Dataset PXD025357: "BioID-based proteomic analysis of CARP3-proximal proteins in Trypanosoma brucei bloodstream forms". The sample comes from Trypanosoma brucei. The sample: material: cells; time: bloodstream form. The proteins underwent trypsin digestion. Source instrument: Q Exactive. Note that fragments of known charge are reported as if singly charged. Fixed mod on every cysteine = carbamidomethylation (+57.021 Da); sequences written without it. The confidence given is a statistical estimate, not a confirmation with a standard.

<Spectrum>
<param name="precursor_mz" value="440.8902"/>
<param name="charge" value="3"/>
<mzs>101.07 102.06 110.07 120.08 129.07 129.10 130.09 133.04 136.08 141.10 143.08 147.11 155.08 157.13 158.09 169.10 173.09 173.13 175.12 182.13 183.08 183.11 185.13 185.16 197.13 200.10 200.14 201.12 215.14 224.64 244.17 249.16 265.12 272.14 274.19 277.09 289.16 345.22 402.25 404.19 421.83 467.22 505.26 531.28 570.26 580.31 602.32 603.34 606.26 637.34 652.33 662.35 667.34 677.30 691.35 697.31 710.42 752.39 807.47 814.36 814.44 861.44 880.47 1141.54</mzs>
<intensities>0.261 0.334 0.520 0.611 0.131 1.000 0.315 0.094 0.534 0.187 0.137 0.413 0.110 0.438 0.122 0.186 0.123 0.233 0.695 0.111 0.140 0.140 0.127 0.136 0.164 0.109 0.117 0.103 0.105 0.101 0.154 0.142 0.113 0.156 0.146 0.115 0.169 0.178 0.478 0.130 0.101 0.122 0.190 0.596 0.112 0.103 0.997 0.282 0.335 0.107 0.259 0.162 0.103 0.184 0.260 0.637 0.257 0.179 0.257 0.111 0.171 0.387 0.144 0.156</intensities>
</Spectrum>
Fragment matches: y1+ +R 175.12, y2+ +N 289.16, y3+ +L 402.25, y4+ +E 531.28, y5+ +A 602.32, b5+ 606.26, y1-NH3+ 158.09, y2-NH3+ 272.14, immonium E 102.06
Leading candidate: NSKM[+15.9949]EIAELNR 0.99
Calculated monoisotopic mass: 1319.6503 Da
Backbone bonds with an ion: 6 of 10